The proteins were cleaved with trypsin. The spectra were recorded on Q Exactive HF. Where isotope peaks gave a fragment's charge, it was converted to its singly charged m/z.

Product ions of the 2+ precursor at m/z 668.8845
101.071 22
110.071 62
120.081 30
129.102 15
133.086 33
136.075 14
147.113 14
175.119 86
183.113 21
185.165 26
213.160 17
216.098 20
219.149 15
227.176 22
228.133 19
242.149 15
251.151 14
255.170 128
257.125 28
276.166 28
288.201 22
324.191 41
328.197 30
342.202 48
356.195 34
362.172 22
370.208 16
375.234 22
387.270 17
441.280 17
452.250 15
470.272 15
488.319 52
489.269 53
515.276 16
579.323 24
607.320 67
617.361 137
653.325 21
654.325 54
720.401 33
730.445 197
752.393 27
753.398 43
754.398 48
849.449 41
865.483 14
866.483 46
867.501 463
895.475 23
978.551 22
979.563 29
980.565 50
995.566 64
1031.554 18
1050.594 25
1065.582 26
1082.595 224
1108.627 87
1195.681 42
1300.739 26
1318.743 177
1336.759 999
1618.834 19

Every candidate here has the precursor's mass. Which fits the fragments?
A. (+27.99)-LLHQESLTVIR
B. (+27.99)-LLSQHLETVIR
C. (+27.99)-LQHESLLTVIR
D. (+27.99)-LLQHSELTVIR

Pick B, (+27.99)-LLSQHLETVIR. The counts of b and y ions that match are 8 for A, 15 for B, 6 for C and 10 for D.

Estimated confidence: probable, 85%
Peak identities: 101.071 is imm. Q, 110.071 is imm. H, 175.119 is y1, 185.165 is internal VI-CO, 213.160 is internal VI, 216.098 is internal SQ, 227.176 is a2, 251.151 is internal HL, 255.170 is b2, 288.201 is y2, 324.191 is b3-H2O, 342.202 is b3, 387.270 is y3, 452.250 is b4-H2O, 488.319 is y4, 579.323 is a5, 607.320 is b5, 617.361 is y5, 720.401 is b6, 730.445 is y6, 849.449 is b7, 867.501 is y7, 995.566 is y8, 1031.554 is b9-H2O, 1082.595 is y9, 1195.681 is y10, 1336.759 is parent